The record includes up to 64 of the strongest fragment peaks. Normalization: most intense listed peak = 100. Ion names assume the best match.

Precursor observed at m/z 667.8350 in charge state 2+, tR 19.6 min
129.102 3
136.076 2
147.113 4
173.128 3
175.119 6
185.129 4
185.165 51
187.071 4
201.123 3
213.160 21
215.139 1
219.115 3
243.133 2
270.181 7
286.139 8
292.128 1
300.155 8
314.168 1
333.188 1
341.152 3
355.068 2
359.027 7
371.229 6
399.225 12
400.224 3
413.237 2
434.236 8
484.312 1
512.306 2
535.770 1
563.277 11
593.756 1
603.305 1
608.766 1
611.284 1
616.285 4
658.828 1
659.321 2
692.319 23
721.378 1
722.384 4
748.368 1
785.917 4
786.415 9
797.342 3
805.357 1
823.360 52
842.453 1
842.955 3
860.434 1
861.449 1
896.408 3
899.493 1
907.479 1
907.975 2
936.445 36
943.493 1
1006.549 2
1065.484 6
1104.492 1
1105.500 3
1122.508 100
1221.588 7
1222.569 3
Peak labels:
y1 +R	175.119
y3 +GT	333.188
y4 +T	434.236
y5 +E	563.277
y6 +Q[+0.9840]	692.319
y7 +M	823.360
y8 +I	936.445
y9 +E	1065.484
y10 +G	1122.508
b2 +LV	213.160
b3 +G	270.181
b4 +E	399.225
b5 +I	512.306
y7-H2O	805.357
y10-H2O	1104.492
a2	185.165
a4	371.229
a5	484.312
precursor-H2O 2+	658.828
precursor-NH3 2+	659.321
internal GE	187.071
internal EI-CO	215.139
internal EI	243.133
internal VGE	286.139
internal GEI	300.155
Possible sequences:
  LVGEIMQ[+0.9840]ETGTR, almost certain, 99%
Precursor error: +0.5 ppm
Intensity explained: 78%
Protein's organism: Homo sapiens

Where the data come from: The sample was obtained from Homo sapiens. Experimental condition: run type: fraction series; strain: HEK293; material: cells; fraction: 09. Cleaved with trypsin. Fragmentation by HCD.